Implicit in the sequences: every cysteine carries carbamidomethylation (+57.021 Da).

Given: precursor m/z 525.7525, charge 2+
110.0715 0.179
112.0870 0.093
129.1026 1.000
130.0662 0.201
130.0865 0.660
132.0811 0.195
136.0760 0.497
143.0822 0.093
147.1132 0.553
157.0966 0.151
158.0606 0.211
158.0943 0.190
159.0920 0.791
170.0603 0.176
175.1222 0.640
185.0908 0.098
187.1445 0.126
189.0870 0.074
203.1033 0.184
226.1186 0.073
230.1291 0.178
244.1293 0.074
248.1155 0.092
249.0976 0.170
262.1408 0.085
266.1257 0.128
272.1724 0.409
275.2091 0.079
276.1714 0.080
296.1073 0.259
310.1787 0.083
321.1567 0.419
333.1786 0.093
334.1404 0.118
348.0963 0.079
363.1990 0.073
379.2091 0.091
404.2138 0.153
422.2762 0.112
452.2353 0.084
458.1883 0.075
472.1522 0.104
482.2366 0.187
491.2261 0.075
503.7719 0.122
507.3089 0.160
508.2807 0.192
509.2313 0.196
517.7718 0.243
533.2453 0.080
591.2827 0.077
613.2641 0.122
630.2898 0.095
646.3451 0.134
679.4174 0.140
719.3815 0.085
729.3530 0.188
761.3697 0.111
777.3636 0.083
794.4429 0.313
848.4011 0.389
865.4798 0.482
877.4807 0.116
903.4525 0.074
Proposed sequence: TTSDLEAADK (prob. 99%)
Modifications: none
Formula: C42H71N11O20
Calculated mass: 1049.4877 Da
Matched intensity: 27%
Backbone bonds with an ion: 7 of 9
Observed mass: 1049.490 Da
Peak assignments:
y1 147.11
y2 262.14
y3 333.18
y4 404.21
y6 646.35
y7 761.37
y8 848.40
b2 203.10
y1-H2O 129.10
y1-NH3 130.09
y2-H2O 244.13
b2-H2O 185.09
Looks chimeric with: WADKEFKK (2+, m/z 526.28): y2 275.21, y3 422.28, b5 630.29, y5 679.42, b6 777.36, y6 794.44, y7 865.48

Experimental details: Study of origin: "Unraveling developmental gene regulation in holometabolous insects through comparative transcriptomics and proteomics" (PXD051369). The sample was sourced from Bombyx mori. Sample conditions: material: whole animal; time: pupa, day 3 post-pupation; stage: pupa. Protease for the digest: trypsin. Fragmentation was carried out by HCD, with Orbitrap Exploris 480 as the instrument.